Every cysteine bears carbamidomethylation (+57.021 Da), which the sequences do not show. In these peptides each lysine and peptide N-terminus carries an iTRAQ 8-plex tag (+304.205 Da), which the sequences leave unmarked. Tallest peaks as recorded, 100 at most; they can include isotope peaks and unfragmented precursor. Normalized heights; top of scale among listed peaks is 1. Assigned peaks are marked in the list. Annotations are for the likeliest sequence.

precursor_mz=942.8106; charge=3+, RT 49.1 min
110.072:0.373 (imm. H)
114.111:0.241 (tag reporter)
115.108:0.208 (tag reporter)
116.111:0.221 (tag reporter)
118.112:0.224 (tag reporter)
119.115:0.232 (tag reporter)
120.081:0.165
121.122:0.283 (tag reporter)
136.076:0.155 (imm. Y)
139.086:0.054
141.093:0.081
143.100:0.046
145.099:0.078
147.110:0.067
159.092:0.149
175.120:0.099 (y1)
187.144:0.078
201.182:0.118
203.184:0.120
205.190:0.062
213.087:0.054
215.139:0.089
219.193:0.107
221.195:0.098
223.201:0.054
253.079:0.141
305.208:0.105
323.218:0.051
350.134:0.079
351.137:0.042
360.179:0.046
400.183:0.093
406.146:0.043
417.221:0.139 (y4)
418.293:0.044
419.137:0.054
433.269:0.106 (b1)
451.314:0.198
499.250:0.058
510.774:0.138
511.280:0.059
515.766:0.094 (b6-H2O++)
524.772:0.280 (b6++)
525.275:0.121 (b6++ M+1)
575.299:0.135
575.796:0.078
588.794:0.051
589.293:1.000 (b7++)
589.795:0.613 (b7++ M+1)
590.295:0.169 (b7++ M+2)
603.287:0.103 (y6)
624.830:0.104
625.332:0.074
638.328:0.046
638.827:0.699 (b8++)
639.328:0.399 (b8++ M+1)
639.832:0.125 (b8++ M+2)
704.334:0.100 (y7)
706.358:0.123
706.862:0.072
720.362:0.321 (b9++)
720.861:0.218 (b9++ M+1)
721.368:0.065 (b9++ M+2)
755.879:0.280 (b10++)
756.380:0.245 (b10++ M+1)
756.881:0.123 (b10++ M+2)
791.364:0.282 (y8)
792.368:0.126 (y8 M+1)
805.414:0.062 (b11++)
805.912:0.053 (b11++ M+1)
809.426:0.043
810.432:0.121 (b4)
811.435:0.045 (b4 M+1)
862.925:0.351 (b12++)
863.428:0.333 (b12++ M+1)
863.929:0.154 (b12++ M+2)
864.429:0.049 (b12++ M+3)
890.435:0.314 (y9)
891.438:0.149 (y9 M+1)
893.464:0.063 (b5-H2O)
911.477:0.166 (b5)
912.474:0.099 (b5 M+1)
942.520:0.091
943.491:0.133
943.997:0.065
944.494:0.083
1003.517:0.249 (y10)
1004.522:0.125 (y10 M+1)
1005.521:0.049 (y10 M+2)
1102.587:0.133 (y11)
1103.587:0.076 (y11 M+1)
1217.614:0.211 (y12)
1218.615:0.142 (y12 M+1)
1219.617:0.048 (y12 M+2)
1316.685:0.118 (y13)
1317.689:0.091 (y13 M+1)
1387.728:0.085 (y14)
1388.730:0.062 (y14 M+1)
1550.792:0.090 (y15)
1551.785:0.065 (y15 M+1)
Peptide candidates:
1. QTFETHEVYAVDVIVSTGEGQGR | 99%
Mods: only the fixed ones; Theoretical neutral mass: 2825.4139 Da; Precursor mass error: -1.4 ppm; Share of listed intensity explained: 75%; Bond coverage: 17 of 22; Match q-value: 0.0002; Source protein: Putative proliferation-associated protein 2G4 (C7M84_017621, A0A3R7QDZ5); Organism: Penaeus vannamei; Residues the ladder does not order: T2-E4, G18-E19, G20-G22

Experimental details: The sample comes from Penaeus vannamei. Enzyme used for proteolysis: trypsin. Measurements were performed with Q Exactive HF as the instrument.